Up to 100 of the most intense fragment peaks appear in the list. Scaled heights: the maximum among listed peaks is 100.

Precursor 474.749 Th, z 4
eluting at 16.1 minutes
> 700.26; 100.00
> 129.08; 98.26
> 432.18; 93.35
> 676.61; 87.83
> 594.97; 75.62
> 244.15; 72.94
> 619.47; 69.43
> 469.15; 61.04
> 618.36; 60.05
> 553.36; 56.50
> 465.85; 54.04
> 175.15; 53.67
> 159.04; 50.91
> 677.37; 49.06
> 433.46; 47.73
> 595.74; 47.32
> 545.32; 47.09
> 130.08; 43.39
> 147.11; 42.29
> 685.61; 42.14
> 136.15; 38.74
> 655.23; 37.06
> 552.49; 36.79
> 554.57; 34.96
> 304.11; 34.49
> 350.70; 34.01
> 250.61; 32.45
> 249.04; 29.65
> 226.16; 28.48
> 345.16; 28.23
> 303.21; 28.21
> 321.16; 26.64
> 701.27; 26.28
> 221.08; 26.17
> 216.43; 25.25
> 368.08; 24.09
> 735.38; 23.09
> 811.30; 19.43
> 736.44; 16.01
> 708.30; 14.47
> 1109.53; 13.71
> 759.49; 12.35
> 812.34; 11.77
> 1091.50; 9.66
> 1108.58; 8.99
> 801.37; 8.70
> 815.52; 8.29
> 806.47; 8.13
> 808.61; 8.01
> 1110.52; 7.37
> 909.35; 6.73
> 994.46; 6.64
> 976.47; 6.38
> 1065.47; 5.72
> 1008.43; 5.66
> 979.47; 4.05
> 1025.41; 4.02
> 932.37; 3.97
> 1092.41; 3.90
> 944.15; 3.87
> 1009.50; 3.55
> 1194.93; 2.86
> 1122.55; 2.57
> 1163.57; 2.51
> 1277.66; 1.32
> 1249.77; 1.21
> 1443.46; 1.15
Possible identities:
#1 RM(+15.99)QLNEELRHEVTPK - 99%
Mods: oxidation on M2 | Chemical formula: C79H134N26O26S | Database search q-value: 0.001 | Observed mass: 1894.967 Da
Marked peaks: 129.08 = a1 or y1-H2O | 147.11 = y1 | 216.43 = b3²⁺ | 226.16 = y2-H2O | 244.15 = y2 | 304.11 = b2 | 321.16 = b5-H2O²⁺ or y8-H2O³⁺ | 345.16 = y3 | 432.18 = b3 | 545.32 = b4 | 619.47 = y10²⁺ | 676.61 = y11²⁺ | 979.47 = y8 | 1091.50 = y9-NH3 | 1092.41 = y9-NH3 isotope | 1108.58 = y9

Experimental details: The digestion used trypsin. Fragmentation was carried out by HCD, with Orbitrap Fusion as the instrument. Fragment masses are of low resolution, good to about 0.5 m/z.